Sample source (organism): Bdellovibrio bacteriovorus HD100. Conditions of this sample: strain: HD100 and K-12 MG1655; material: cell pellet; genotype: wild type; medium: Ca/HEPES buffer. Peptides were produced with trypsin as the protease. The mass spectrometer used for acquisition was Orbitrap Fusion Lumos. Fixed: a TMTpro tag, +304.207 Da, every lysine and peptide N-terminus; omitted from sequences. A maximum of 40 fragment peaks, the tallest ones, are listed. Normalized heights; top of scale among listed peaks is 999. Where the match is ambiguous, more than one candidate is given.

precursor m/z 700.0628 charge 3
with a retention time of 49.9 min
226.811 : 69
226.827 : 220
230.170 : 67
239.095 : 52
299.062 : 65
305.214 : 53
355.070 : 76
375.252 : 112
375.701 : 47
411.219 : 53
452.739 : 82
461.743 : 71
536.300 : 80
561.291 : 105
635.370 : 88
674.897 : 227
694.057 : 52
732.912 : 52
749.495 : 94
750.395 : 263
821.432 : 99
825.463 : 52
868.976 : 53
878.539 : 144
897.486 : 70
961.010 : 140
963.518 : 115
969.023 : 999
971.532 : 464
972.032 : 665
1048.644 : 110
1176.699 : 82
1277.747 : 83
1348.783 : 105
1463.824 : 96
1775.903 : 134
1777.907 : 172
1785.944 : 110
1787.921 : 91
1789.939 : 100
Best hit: GSSVDATQAVEAAKR - 99%
Modifications: only the fixed ones
Formula: C76[13C]14H154N22[15N]4O30
Error: -0.5 ppm
Cleavages seen: 10 of 14
Source protein: Osmotically inducible protein OsmC (yhfA, Q6MNU5)
Organism: Bdellovibrio bacteriovorus
Order not shown by the fragments: A9-V10, A12-R15
Peak assignments:
226.811 : 69 "?"
226.827 : 220 "?"
230.170 : 67 "?"
239.095 : 52 "?"
299.062 : 65 "?"
305.214 : 53 "cleaved tag"
355.070 : 76 "?"
375.252 : 112 "y4 2+"
375.701 : 47 "?"
411.219 : 53 "?"
452.739 : 82 "?"
461.743 : 71 "?"
536.300 : 80 "b3"
561.291 : 105 "?"
635.370 : 88 "b4"
674.897 : 227 "y10 2+"
694.057 : 52 "precursor-H2O 3+"
732.912 : 52 "?"
749.495 : 94 "y4"
750.395 : 263 "b5"
821.432 : 99 "b6"
825.463 : 52 "y13 2+"
868.976 : 53 "y14 2+"
878.539 : 144 "y5"
897.486 : 70 "?"
961.010 : 140 "?"
963.518 : 115 "?"
969.023 : 999 "?"
971.532 : 464 "?"
972.032 : 665 "?"
1048.644 : 110 "y7"
1176.699 : 82 "y8"
1277.747 : 83 "y9"
1348.783 : 105 "y10"
1463.824 : 96 "y11"
1775.903 : 134 "?"
1777.907 : 172 "?"
1785.944 : 110 "?"
1787.921 : 91 "?"
1789.939 : 100 "?"